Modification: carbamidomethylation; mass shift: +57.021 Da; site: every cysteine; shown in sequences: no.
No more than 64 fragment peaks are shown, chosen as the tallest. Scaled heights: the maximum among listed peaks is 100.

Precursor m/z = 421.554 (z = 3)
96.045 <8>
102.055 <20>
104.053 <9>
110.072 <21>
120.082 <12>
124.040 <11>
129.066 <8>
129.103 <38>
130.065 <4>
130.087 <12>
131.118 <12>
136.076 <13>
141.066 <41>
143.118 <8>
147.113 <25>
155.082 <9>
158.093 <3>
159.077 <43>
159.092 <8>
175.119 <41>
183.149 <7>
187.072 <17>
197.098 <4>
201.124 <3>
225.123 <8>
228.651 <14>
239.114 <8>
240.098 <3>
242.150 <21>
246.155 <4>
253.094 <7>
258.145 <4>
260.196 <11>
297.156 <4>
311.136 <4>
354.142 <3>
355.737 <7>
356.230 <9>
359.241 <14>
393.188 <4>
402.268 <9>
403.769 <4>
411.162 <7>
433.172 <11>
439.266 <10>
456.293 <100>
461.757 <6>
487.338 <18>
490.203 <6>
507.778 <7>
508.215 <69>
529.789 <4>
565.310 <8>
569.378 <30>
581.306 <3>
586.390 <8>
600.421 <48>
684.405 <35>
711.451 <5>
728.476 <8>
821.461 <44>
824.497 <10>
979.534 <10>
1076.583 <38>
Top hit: GEPGTHDIPLAR
Reliability: 0.99
Theoretical neutral mass: 1261.6415 Da
Bonds covered: 10 of 11
Organism: Verticillium dahliae
Neutral mass: 1261.640 Da
Order taken from the database: G1-E2
Labelled peaks: 175.119: y1, 246.155: y2, 359.241: y3, 456.293: y4, 228.651: y4(2+), 569.378: y5, 684.405: y6, 821.461: y7, 461.757: y8(2+), 979.534: y9, 1076.583: y10, 187.072: b2, 158.093: y1-NH3, 439.266: y4-NH3, 529.789: y10-H2O(2+), 159.077: a2, 155.082: int. PG, 239.114: int. TH, 253.094: int. HD, 354.142: int. THD, 393.188: int. PGTH, 411.162: int. GTHD, 508.215: int. PGTHD, 102.055: imm. E, 110.072: imm. H

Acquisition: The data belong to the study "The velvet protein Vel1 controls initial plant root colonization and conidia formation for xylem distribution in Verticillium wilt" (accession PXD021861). Biological source: Verticillium dahliae JR2. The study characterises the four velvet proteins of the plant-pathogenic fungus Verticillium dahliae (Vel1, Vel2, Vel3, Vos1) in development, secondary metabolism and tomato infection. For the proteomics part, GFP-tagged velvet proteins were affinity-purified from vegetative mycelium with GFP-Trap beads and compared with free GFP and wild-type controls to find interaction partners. Conditions of this sample: strain: JR2; material: mycelium; medium: potato dextrose medium; time: 72 h growth; extract: GFP-Trap affinity pull-down. Digestion protease: trypsin. Tandem mass spectra were obtained on Q Exactive HF. The peak lists were processed by MaxQuant, which moves fragments of known charge to their 1+ m/z.